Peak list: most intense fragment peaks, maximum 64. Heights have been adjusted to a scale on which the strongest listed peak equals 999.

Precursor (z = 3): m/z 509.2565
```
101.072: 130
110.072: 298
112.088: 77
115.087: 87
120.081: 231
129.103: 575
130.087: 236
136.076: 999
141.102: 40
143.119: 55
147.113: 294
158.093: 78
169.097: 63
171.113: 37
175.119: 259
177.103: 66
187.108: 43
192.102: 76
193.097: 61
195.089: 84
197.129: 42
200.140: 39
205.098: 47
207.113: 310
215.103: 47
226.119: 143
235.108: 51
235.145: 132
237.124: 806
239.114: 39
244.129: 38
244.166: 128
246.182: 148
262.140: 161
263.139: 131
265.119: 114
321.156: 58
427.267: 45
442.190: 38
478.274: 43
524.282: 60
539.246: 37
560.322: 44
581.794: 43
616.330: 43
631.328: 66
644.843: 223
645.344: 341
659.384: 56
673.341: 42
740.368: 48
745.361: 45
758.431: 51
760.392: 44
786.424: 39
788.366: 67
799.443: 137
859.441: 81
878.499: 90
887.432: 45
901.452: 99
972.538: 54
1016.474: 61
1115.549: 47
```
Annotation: 136.076 immonium Y | 237.124 a2 | 129.103 y1-H2O | 147.113 y1 | 130.087 y1-NH3 | 120.081 immonium F | 262.140 y2 | 101.072 immonium Q | 265.119 b2 | 112.088 immonium R-NH3 | 631.328 y11^2 | 524.282 y9^2 | 972.538 y8-H2O | 581.794 y10^2 | 244.129 y2-H2O
Possible peptides:
- TYVDGSRPQFIDK (90%)
PTMs: none
Formula: C68H104N18O22
Calculated monoisotopic mass: 1524.7573 Da
Matched intensity: 47%
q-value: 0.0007
Protein: lytic cellulose monooxygenase (C4-dehydrogenating) (NCU07974, Q7SAR4)
Species: Neurospora crassa
Observed mass: 1524.748 Da
Residues the ladder does not order: T1-Y2, G5-I11

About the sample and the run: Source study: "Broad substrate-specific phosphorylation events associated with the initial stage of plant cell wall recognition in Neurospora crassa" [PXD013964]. Derived from Neurospora crassa. Conditions of this sample: strain: FGSC 2489; genotype: wild type; medium: Vogel's salts, pre-grown on 2% sucrose; treatment: cellobiose; dose: 0.5%; time: 2 minute. The protease here was trypsin. Run on Q Exactive.